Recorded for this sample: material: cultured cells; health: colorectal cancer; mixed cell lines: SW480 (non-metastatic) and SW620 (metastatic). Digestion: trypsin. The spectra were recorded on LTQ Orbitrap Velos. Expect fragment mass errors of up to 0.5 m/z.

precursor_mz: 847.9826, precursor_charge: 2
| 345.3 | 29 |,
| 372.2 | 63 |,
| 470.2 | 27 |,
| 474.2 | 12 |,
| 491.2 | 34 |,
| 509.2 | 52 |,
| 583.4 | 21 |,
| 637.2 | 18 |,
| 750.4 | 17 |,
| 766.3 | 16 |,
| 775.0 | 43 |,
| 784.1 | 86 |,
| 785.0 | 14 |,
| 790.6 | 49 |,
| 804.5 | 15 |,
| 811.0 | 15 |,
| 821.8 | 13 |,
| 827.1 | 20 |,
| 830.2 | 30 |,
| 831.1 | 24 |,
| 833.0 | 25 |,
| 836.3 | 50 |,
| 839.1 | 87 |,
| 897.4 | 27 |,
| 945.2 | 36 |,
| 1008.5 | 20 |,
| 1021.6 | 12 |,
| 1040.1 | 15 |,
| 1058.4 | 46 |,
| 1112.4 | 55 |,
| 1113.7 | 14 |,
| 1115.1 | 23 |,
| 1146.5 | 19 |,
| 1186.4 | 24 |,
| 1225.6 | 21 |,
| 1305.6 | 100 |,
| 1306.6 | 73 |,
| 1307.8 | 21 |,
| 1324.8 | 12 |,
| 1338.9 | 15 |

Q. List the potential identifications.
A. DLQLLSQFLKHPQK [99%]

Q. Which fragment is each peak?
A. 372.2 y3 | 509.2 y4 | 637.2 y5 | 750.4 y6 | 897.4 y7 | 1112.4 y9 | 1225.6 y10 | 1338.9 y11 | 790.6 y13²⁺ | 470.2 b4 | 583.4 b5 | 945.2 b8 | 1058.4 b9 | 1186.4 b10 | 775.0 b13²⁺ | 491.2 y4-H2O | 1008.5 y8-NH3 | 1305.6 b11-H2O | 839.1 p-H2O²⁺ | 1306.6 b11-H2O M+1

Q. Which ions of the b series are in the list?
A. b4, b5, b8, b9, b10 and b13.